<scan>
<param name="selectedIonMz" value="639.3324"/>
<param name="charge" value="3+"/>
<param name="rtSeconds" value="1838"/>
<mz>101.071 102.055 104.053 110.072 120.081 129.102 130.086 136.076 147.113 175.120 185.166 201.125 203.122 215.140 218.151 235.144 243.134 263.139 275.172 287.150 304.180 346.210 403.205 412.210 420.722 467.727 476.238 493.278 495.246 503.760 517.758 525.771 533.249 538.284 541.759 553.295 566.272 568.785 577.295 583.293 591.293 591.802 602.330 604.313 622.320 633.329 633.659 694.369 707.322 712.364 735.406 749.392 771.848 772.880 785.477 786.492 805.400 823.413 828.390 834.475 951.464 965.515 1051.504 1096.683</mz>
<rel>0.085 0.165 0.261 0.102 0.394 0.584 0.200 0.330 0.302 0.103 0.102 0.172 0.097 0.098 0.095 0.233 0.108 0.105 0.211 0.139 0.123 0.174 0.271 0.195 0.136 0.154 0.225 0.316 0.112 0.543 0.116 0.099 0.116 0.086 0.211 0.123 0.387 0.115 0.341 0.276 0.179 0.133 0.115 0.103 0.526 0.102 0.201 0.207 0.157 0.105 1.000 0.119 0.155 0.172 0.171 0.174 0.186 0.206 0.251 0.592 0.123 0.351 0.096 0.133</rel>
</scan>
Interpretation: FRFDKEQMVIEFAGAK
Probability: 99%
Calculated mass: 1914.9662 Da; Organism: Methanococcus maripaludis; Order taken from the database: F1-R2, F3-D4
Peaks accounted for:
y1 147.113
y2 218.151
y3 275.172
y4 346.210
y5 493.278
y6 622.320
y7 735.406
y8 834.475
y9 965.515
b2 304.180
b4 566.272
b5 694.369
b6 823.413
b6++ 412.210
b7 951.464
b7++ 476.238
b8++ 541.759
b9++ 591.293
b11++ 712.364
y1-H2O 129.102
y1-NH3 130.086
y2-NH3 201.125
y6-H2O 604.313
y10-H2O++ 538.284
b2-NH3 287.150
b6-H2O 805.400
b6-H2O++ 403.205
b7-NH3++ 467.727
b8-NH3++ 533.249
precursor-H2O+++ 633.329
precursor-NH3+++ 633.659
int(IE-CO) 215.140
int(IE) 243.134
imm. Q 101.071
imm. E 102.055
imm. M 104.053
imm. F 120.081

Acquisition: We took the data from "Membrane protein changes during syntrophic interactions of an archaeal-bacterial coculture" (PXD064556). Species in the dataset: Nitratidesulfovibrio vulgaris str. Hildenborough and Methanococcus maripaludis S2. Recorded for this sample: treatment: monoculture; material: whole cells; medium: CCMA medium, anaerobic, 37 °C; time: stationary phase. The sample was digested using trypsin. The spectra come from Orbitrap Exploris 480, and fragmentation was by HCD.